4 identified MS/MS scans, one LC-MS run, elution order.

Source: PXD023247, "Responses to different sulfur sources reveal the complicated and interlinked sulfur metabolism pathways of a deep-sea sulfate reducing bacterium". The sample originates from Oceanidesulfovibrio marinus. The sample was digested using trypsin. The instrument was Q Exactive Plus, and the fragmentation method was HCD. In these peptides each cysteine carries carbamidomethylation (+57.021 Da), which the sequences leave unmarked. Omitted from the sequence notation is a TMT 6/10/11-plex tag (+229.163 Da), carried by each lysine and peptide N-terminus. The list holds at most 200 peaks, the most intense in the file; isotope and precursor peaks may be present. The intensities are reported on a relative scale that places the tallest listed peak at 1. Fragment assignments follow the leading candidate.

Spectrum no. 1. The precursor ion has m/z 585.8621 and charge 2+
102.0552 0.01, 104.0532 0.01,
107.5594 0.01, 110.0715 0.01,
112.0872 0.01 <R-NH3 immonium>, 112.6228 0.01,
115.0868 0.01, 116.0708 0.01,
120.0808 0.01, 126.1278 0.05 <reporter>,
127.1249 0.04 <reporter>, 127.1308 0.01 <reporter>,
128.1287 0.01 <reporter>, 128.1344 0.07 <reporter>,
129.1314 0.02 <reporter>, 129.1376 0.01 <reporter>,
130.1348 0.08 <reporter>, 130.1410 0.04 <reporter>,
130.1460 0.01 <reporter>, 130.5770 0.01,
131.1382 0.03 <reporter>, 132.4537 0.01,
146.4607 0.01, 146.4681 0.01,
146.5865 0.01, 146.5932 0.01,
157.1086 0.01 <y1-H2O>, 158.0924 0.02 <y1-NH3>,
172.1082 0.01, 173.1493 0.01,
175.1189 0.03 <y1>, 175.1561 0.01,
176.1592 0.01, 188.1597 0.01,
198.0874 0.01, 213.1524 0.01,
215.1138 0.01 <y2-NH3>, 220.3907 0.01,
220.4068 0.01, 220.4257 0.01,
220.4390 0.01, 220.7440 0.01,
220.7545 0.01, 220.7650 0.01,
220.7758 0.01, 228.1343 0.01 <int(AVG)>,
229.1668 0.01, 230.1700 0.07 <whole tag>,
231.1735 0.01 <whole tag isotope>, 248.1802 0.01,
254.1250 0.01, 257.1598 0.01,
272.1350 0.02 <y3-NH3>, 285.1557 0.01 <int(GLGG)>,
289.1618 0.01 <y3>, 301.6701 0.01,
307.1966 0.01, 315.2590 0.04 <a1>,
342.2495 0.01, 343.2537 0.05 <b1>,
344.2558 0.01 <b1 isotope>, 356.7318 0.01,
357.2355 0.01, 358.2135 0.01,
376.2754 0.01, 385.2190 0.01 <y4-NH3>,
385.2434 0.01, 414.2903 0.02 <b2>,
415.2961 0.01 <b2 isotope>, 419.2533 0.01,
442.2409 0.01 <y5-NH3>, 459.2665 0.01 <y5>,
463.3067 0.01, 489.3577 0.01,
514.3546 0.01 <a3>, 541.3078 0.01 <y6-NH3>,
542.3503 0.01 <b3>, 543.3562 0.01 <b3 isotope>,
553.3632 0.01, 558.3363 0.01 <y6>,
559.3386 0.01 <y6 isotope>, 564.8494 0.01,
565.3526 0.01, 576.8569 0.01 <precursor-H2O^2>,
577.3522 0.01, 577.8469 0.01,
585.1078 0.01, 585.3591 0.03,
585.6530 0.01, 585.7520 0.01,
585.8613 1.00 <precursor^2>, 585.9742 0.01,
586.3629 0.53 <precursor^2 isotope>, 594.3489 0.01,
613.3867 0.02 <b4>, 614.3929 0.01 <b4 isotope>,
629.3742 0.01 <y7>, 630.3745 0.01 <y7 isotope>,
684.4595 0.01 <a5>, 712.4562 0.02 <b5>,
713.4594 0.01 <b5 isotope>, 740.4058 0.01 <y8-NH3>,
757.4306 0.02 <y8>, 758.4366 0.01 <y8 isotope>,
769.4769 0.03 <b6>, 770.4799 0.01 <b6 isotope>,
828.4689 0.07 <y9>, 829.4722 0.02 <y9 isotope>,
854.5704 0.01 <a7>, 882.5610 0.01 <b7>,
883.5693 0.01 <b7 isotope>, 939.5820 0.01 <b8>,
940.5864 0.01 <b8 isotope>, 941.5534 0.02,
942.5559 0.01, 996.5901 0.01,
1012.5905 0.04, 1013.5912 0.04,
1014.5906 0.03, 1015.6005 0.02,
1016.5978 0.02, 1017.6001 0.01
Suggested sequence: IAQAVGLGGR
ID confidence: 99%
Chemical formula: C48[13C]4H92N15[15N]O14
Precursor error: +1.1 ppm
Bond coverage: 9 of 9
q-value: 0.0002

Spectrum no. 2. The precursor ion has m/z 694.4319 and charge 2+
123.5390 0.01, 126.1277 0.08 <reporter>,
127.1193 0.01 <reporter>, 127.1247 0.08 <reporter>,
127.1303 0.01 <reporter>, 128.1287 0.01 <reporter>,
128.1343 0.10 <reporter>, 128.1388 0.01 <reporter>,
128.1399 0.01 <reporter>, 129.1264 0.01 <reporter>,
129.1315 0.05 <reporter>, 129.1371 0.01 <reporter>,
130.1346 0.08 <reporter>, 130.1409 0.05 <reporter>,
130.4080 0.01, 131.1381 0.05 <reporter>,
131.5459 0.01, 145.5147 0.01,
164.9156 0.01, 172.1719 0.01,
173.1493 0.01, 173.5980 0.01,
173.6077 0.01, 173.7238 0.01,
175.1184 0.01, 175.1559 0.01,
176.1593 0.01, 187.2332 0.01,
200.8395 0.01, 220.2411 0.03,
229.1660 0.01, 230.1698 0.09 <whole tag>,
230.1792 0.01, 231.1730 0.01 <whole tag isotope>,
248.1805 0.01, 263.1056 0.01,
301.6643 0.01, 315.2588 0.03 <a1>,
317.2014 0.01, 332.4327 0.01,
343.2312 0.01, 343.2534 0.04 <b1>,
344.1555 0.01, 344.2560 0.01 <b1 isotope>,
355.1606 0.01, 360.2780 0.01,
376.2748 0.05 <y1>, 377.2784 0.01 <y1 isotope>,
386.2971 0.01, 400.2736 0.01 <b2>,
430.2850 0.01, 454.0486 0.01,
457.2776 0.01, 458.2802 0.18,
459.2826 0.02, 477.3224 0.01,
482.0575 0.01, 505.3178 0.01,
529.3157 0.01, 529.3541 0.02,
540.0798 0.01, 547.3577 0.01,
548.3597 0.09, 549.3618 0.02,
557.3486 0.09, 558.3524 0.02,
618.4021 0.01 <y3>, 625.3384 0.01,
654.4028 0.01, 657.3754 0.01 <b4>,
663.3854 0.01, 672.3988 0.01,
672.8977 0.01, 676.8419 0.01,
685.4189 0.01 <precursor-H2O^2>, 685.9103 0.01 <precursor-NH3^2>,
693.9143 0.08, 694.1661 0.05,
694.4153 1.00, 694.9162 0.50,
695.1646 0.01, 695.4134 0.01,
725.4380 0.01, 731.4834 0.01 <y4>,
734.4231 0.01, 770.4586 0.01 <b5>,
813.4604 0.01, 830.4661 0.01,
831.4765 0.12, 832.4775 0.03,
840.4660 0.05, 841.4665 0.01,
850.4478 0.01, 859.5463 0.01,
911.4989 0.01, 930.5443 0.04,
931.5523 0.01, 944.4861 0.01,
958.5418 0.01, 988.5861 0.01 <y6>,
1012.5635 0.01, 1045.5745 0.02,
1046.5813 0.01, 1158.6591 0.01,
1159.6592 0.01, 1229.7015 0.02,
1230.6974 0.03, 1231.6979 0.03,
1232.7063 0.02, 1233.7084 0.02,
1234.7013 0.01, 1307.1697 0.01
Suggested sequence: LGQELELK
ID confidence: 85%
Chemical formula: C57[13C]8H112N12[15N]2O18
Precursor error: +0.3 ppm
Bond coverage: 5 of 7
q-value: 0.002
Apparently also in the isolation window: IDVPADATK, charge 2, m/z 694.41; its peaks: b2 at 458.2802 | y2 at 477.3224 | y3 at 548.3597 | b3 at 557.3486 | b4 at 654.4028 | y4 at 663.3854 | b5 at 725.4380 | y5 at 734.4231 | y6 at 831.4765 | b6 at 840.4660 | b7 at 911.4989 | y7 at 930.5443 | y8 at 1045.5745

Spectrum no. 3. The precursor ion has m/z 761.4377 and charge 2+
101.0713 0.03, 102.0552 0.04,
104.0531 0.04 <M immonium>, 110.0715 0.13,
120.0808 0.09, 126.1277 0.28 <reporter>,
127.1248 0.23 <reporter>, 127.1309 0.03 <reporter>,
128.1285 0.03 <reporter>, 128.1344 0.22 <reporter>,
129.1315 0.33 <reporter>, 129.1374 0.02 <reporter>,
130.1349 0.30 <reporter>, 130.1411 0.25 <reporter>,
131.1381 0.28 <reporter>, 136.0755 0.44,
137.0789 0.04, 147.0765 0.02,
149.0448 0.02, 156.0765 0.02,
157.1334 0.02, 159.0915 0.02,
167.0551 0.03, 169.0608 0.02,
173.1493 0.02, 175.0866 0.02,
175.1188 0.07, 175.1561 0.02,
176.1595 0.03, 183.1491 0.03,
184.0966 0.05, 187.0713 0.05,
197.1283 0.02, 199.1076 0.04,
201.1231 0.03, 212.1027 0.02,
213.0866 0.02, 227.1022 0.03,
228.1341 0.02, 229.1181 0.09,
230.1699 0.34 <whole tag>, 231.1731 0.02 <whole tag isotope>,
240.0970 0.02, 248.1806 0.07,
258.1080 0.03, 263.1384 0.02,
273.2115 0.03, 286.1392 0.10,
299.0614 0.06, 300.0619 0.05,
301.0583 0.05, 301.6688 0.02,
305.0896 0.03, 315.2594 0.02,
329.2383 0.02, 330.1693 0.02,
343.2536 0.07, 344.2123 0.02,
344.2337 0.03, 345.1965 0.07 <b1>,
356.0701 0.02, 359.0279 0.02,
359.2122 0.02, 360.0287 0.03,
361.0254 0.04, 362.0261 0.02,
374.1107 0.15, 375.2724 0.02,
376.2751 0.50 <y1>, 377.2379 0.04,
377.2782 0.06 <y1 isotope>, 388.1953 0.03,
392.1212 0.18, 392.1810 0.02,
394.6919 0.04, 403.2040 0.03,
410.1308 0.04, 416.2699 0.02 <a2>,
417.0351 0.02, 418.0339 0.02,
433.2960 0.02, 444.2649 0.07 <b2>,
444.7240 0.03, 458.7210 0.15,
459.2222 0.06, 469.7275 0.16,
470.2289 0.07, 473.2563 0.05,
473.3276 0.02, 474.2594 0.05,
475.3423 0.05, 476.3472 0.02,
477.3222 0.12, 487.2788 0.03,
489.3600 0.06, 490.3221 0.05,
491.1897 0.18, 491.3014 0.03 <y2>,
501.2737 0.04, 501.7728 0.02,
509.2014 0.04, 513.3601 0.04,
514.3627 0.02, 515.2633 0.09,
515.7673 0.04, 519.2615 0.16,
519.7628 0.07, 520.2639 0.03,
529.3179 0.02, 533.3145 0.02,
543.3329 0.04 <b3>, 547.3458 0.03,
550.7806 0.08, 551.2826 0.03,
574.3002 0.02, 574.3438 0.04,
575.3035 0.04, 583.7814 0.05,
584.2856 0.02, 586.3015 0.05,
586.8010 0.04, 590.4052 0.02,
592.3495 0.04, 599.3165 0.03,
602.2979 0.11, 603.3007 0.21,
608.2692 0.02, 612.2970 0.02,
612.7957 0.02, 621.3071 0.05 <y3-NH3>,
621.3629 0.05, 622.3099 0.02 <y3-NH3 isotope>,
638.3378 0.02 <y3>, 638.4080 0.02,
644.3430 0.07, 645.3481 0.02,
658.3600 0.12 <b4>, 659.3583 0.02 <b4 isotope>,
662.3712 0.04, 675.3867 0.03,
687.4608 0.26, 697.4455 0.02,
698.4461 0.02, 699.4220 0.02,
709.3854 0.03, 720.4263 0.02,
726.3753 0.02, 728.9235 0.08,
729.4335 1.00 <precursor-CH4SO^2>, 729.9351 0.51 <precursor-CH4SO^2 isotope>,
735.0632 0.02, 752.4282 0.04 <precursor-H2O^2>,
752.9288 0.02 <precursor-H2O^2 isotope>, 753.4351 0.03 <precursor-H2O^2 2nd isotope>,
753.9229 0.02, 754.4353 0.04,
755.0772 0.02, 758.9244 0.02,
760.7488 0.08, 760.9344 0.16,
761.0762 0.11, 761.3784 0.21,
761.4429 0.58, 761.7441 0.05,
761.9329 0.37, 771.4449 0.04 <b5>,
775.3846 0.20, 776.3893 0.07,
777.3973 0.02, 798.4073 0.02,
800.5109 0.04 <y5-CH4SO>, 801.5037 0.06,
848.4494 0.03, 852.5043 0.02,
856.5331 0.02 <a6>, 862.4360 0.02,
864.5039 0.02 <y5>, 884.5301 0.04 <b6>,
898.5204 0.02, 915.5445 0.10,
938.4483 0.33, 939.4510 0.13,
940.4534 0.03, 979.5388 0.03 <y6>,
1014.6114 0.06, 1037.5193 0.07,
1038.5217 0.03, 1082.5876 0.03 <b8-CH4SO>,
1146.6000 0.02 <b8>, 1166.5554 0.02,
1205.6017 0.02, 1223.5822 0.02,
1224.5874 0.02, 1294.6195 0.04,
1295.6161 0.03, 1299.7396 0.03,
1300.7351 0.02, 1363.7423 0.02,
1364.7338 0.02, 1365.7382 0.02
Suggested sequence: DVVDLIM[+15.9949]DK
ID confidence: 90%
Chemical formula: C61[13C]8H118N12[15N]2O21S
Precursor error: +5.4 ppm
Bond coverage: 8 of 8
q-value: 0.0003

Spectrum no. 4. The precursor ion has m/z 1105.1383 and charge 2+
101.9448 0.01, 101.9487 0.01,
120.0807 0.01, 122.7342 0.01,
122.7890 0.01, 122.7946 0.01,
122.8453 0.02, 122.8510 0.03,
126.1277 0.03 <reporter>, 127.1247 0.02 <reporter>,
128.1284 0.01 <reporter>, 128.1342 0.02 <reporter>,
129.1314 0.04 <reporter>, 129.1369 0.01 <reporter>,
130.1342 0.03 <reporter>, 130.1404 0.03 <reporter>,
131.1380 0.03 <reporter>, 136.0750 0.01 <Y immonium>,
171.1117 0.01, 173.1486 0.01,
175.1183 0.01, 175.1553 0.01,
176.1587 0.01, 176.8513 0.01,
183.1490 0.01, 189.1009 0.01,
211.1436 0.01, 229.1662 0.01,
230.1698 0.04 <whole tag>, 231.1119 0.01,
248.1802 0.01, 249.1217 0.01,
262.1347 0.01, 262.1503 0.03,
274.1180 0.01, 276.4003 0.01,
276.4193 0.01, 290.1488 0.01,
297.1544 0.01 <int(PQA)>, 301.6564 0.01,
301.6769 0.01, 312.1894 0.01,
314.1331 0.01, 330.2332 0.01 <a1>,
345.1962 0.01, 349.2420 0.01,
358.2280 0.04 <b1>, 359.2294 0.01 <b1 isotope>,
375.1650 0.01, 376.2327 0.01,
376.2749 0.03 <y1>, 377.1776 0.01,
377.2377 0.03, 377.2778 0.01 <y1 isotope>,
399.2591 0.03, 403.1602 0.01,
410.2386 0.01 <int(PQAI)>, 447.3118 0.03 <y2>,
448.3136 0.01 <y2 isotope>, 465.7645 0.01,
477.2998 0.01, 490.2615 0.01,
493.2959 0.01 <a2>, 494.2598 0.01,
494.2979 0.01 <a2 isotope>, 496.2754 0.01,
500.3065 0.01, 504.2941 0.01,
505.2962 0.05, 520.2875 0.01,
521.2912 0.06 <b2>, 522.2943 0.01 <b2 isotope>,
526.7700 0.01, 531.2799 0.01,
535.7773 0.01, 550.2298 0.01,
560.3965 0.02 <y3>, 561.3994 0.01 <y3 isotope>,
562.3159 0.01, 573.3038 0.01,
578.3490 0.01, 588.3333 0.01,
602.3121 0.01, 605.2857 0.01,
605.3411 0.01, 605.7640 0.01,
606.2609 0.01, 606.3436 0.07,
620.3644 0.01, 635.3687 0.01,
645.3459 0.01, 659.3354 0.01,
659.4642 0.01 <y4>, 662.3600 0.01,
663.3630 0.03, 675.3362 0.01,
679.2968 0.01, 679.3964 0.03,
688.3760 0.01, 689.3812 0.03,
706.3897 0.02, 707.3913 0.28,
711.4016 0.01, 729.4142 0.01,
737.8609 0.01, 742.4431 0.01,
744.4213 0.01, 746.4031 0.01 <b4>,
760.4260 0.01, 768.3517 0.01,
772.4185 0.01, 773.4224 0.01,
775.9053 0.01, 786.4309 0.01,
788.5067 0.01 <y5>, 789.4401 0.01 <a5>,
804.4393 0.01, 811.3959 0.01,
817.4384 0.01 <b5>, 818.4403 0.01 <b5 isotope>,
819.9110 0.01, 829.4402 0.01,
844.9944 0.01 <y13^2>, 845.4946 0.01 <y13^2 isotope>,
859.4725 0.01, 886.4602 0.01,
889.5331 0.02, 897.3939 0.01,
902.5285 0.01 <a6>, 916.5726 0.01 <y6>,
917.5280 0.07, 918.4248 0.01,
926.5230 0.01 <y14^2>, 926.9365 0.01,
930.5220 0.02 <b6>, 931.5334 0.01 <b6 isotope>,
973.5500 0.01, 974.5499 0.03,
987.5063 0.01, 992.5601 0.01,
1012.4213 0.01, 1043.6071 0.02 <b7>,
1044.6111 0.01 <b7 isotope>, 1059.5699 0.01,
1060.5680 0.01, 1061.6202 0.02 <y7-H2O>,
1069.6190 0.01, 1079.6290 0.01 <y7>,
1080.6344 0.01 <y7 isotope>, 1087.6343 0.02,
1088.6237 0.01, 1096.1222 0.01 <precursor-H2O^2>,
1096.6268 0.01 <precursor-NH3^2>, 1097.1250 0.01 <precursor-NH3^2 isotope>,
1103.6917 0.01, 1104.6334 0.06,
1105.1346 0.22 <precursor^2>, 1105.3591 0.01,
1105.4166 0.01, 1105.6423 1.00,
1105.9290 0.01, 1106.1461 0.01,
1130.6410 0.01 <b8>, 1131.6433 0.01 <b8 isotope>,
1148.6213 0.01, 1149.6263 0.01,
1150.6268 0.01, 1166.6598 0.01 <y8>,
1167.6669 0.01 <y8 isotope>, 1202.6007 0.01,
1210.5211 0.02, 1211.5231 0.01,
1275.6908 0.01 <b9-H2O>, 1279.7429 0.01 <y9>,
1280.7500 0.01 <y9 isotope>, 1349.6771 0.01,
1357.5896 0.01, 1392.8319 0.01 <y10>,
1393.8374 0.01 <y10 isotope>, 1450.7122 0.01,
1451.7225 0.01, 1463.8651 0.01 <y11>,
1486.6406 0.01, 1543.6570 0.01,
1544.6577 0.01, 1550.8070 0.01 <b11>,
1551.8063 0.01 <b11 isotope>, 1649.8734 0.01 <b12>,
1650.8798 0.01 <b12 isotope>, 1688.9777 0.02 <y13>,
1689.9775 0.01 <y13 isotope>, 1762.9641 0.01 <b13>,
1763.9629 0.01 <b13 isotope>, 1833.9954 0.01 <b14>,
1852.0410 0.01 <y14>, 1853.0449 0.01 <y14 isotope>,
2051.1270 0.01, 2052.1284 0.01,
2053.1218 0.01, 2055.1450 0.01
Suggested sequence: QYPQAILSYQEVIAK
ID confidence: 99%
Chemical formula: C97[13C]8H167N21[15N]2O28
Precursor error: +2.7 ppm
Bond coverage: 13 of 14
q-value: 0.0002